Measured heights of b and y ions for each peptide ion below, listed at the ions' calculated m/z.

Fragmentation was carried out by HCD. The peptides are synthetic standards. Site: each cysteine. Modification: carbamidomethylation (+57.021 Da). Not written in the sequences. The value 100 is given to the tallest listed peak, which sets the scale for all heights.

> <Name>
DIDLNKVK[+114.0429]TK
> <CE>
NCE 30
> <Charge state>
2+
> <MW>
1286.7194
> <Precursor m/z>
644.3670
No.;m/z;相対強度;帰属
1;147.1128;21;y1
2;229.1183;55;b2
3;248.1605;34;y2
4;344.1452;100;b3
5;416.2560;9;y6++
6;457.2293;12;b4
7;472.7980;34;y7++
8;490.2984;51;y3
9;530.3115;73;y8++
10;571.3142;31;b9++
11;586.8535;33;y9++
12;589.3668;50;y4
13;717.4617;32;y5
14;798.4356;22;b7
15;831.5047;72;y6
16;944.5887;23;y7
17;1040.5735;17;b8
18;1059.6157;53;y8
19;1141.6212;7;b9

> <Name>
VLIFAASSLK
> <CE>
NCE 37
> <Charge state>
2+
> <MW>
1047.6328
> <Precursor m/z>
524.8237
No.;m/z;相対強度;帰属
1;147.1128;14;y1
2;213.1598;94;b2
3;260.1969;15;y2
4;326.2438;6;b3
5;347.2289;23;y3
6;434.2609;28;y4
7;505.2980;32;y5
8;576.3351;63;y6
9;723.4036;100;y7
10;836.4876;70;y8
11;949.5717;11;y9

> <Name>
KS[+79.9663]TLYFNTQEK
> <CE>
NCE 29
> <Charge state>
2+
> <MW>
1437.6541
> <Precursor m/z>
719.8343
No.;m/z;相対強度;帰属
1;147.1128;27;y1
2;276.1554;31;y2
3;296.1006;22;b2
4;404.2140;13;y3
5;465.2218;2;y7++
6;505.2617;31;y4
7;510.2323;7;b4
8;518.2310;2;b8++
9;521.7639;2;y8++
10;619.3046;44;y5
11;673.2957;7;b5
12;766.3730;93;y6
13;820.3641;4;b6
14;929.4363;100;y7
15;934.4070;4;b7
16;1042.5204;33;y8
17;1143.5681;73;y9
18;1163.5133;2;b9
19;1292.5559;4;b10
20;1310.5664;20;y10

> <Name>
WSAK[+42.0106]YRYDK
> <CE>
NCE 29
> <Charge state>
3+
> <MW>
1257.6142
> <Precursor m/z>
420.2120
No.;m/z;相対強度;帰属
1;147.1128;22;y1
2;262.1397;8;y2
3;274.1186;1;b2
4;372.6874;5;y5++
5;425.2031;6;y3
6;457.7402;44;y6++
7;493.2587;41;y7++
8;536.7747;100;y8++
9;556.7616;15;b8++
10;581.3042;10;y4
11;744.3675;45;y5
12;914.4730;25;y6
13;985.5101;3;y7

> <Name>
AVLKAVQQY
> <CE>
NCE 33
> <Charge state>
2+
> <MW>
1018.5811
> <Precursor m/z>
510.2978
No.;m/z;相対強度;帰属
1;171.1128;100;b2
2;182.0812;94;y1
3;284.1969;14;b3
4;291.7023;2;b6++
5;310.1397;22;y2
6;355.7316;9;b7++
7;412.2918;21;b4
8;419.7609;1;b8++
9;438.1983;3;y3
10;483.3289;28;b5
11;582.3973;30;b6
12;710.4559;21;b7
13;736.3988;9;y6
14;838.5145;5;b8
15;849.4828;19;y7

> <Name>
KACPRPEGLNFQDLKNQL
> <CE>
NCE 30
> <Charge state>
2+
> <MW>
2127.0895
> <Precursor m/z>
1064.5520
No.;m/z;相対強度;帰属
1;360.1700;21;b3
2;374.2034;14;y3
3;502.2984;50;y4
4;613.3239;29;b5
5;615.3824;43;y5
6;699.8510;14;b12++
7;730.4094;14;y6
8;757.3644;100;b13++
9;813.9065;71;b14++
10;839.4193;36;b7
11;877.9540;100;b15++
12;934.9754;93;b16++
13;964.9860;21;y16++
14;999.0047;93;b17++
15;1000.5046;21;y17++
16;1009.5248;14;b9
17;1123.5677;14;b10
18;1270.6361;14;b11
19;1398.6947;14;b12
20;1513.7217;29;b13